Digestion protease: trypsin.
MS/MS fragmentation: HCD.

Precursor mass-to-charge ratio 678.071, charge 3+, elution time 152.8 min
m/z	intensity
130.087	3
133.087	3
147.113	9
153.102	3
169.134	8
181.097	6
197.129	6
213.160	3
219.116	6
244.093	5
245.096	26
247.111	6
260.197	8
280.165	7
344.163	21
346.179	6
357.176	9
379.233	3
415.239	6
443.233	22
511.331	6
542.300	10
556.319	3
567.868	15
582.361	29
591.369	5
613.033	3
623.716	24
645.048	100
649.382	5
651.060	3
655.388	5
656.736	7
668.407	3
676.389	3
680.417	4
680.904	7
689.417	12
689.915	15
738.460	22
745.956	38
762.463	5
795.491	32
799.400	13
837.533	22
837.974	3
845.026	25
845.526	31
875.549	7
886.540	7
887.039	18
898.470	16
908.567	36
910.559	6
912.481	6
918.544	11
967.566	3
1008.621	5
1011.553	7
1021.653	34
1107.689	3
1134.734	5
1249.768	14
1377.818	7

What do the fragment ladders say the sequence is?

With m/z 678.071 and charge 3+, the precursor has a neutral mass of 2031.191 Da.

With water plus a proton (19.018) as the starting point, the y ladder from the C-terminus reads:
y1 147.113: +128.095 = K
y2 260.197: +113.084 = L/I
y? 582.361: +322.164 = a gap, left open
y? 738.460: +156.099 = R
y? 837.533: +99.073 = V
y? 908.567: +71.034 = A
y? 1021.653: +113.086 = L/I
y? 1134.734: +113.081 = L/I
y? 1249.768: +115.034 = D
y? 1377.818: +128.050 = Q
Last y ion to whole peptide (MH+): 654.38 = a gap, left open

b series read N-terminus first; origin at a proton (1.007):
b2 197.129: +196.122 = a gap consistent with P + V
b3 344.163: +147.034 = M(+15.99)
b4 443.233: +99.070 = V
b5 542.300: +99.067 = V
b6 655.388: +113.088 = L/I
b8 898.470: +243.082 = a gap consistent with D + Q, or E + N, or G + W
b9 1011.553: +113.083 = L/I

Combined: [gap 196.122]M[Oxidation]VVLQDLLAVR[gap 322.164]LK. These steps give only the mass of each gap. Each L may be isoleucine.

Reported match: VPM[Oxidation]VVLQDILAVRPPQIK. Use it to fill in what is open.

- VP: calculated 196.121, observed 196.122
- PPQ: calculated 322.164, observed 322.164
The whole peptide comes to 2031.191 Da, against 2031.191 measured.

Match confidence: 99%
Identified fragments: 645.048 y17^3+, 745.956 y13^2+, 908.567 y8, 1021.653 y9, 795.491 y14^2+, 845.526 y15^2+ isotope, 582.361 y5, 245.096 int(PM[Oxidation]), 845.026 y15^2+, 837.533 y7, 738.460 y6, 443.233 b4, 344.163 b3, 898.470 b8, 689.915 y12^2+ isotope, 567.868 y10^2+, 1249.768 y11, 689.417 y12^2+, 918.544 y16^2+, 542.300 b5, 147.113 y1, 357.176 int(LQD), 169.134 a2, 260.197 y2, 1377.818 y12, 656.736 p-CH4SO^3+, 886.540 y16-CH4SO^2+, 1011.553 b9, 280.165 b3-CH4SO, 680.904 y12-NH3^2+, 346.179 int(M[Oxidation]VV), 415.239 a4, 219.116 int(M[Oxidation]V-CO), 197.129 b2, 511.331 y9^2+, 247.111 int(M[Oxidation]V), 244.093 int(QD), 655.388 b6, 1134.734 y10, 680.417 y12-H2O^2+, 130.087 y1-NH3, 213.160 int(VL), 379.233 b4-CH4SO, 556.319 int(PM[Oxidation]VVL)